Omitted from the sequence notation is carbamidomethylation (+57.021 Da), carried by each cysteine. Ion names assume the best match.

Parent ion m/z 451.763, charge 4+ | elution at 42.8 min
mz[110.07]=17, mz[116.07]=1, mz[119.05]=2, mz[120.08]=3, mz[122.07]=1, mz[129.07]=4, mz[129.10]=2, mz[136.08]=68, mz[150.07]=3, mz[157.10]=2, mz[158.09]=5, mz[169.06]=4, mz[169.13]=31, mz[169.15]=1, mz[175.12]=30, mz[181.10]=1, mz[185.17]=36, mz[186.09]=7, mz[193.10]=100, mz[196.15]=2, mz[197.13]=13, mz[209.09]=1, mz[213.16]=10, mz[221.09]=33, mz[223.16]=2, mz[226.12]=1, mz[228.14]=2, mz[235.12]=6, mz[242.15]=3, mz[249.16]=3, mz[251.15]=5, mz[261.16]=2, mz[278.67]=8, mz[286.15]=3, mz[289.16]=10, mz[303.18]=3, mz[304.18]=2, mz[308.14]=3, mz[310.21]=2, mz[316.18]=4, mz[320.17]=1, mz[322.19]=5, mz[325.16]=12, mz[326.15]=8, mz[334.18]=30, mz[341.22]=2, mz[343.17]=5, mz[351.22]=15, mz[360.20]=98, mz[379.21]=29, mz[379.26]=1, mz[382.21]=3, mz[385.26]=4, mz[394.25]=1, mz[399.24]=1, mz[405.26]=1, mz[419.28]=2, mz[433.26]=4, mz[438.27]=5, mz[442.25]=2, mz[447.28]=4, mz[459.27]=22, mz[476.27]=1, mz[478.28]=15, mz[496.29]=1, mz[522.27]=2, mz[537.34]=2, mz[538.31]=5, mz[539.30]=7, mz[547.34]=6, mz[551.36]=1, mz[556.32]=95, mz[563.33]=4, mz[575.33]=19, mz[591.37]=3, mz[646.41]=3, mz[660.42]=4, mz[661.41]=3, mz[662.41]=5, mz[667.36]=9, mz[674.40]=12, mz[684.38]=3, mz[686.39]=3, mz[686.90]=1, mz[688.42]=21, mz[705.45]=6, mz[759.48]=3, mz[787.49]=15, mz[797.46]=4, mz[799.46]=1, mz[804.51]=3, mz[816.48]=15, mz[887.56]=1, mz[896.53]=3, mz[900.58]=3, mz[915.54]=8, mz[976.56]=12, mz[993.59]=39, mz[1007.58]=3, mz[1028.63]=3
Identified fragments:
  175.12 y(1)
  303.18 y(2)
  360.20 y(3)
  459.27 y(4)
  556.32 y(5)
  278.67 y(5)++
  684.38 y(6)
  797.46 y(7)
  399.24 y(7)++
  896.53 y(8)
  993.59 y(9)
  221.09 b(2)
  334.18 b(3)
  1007.58 b(10)
  158.09 y(1)-NH3
  286.15 y(2)-NH3
  343.17 y(3)-NH3
  442.25 y(4)-NH3
  539.30 y(5)-NH3
  667.36 y(6)-NH3
  976.56 y(9)-NH3
  193.10 a(2)
  129.07 int. GA
  129.10 int. VG-CO
  157.10 int. VG
  169.13 int. PV-CO
  185.17 int. IV-CO
  186.09 int. GQ
  197.13 int. PV
  213.16 int. IV
  223.16 int. IH-CO
  226.12 int. QP
  228.14 int. VGA
  235.12 int. HP
  242.15 int. IQ
  251.15 int. IH
  310.21 int. PVI
  322.19 int. AIH
  341.22 int. VIQ
  379.21 int. GAIH
  382.21 int. QPVG
  438.27 int. PVIQ
  447.28 int. IHPV
  110.07 immonium H
  136.08 immonium Y
Best candidate: GYIVGAIHPVIQPVGQR (firm, 99%)
PTMs: none
Chemical formula: C83H134N24O21
Monoisotopic mass: 1803.0155 Da
Matched intensity: 75%
Source protein: Raftlin-2 (RFTN2, Q52LD8)
Location: 73-89
Organism: Homo sapiens
Observed mass: 1803.023 Da
Order taken from the database: G1-Y2, V4-H8

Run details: The sample was taken from Homo sapiens. Proteolysis: trypsin. The fragments were produced by HCD.